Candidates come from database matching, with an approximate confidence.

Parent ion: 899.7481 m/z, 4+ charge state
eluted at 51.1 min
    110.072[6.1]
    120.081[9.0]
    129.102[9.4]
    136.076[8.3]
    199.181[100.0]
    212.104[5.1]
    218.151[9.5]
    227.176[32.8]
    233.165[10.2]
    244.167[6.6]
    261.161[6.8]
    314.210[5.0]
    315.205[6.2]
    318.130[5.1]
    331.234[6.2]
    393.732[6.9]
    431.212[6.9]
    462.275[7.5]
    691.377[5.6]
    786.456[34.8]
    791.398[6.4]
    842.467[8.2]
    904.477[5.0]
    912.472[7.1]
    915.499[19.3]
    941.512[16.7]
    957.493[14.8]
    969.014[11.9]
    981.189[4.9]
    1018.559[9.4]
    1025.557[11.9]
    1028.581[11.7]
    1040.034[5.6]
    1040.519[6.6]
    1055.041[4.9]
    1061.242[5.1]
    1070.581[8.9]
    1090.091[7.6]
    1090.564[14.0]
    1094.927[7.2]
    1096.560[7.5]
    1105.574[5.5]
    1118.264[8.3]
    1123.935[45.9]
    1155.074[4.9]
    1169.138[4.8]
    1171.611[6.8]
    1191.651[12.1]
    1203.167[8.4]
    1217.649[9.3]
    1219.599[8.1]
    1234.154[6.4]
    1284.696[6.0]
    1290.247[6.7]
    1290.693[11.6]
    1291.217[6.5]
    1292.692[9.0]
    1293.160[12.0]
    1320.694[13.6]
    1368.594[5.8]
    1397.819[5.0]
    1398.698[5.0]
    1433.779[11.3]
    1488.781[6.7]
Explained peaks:
* 218.151 = y2
* 331.234 = y3
* 462.275 = y4
* 786.456 = y7
* 393.732 = y7²⁺
* 915.499 = y8
* 1028.581 = y9
* 1191.651 = y10
* 1320.694 = y11
* 1433.779 = y12
* 842.467 = y14²⁺
* 941.512 = y16²⁺
* 1169.138 = y20²⁺
* 1061.242 = y27³⁺
* 1094.927 = y28³⁺
* 1123.935 = y29³⁺
* 227.176 = b2
* 314.210 = b3
* 1025.557 = b18²⁺
* 1203.167 = b21²⁺
* 1284.696 = b22²⁺
* 129.102 = y1-H2O
* 199.181 = a2
* 212.104 = int(PN)
* 233.165 = int(LF-CO)
* 261.161 = int(LF)
* 318.130 = int(STE)
* 431.212 = int(ISTE)
* 691.377 = int(PTHLIE)
* 110.072 = imm(H)
* 120.081 = imm(F)
* 136.076 = imm(Y)
Possible peptides:
#1 LISTELFNVLEKNNVPTHLIEYIEPNIMIAK [99%]
Formula: C165H267N39O48S; Precursor error: +7.3 ppm; Explained intensity: 65%; Cleavages seen: 16 of 30; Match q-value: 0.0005; Measured neutral mass: 3594.963 Da; Stretches of unproven order: E5-E11, K12-V15, P16-T17, P25-I27, A30-K31

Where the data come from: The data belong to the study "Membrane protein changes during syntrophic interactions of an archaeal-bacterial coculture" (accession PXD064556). The study covers Nitratidesulfovibrio vulgaris str. Hildenborough and Methanococcus maripaludis S2. Sample details: treatment: monoculture; material: whole cells; medium: CCMA medium, anaerobic, 37 °C; time: stationary phase. Digestion of the proteins employed trypsin. Run on Orbitrap Exploris 480, fragmented with HCD.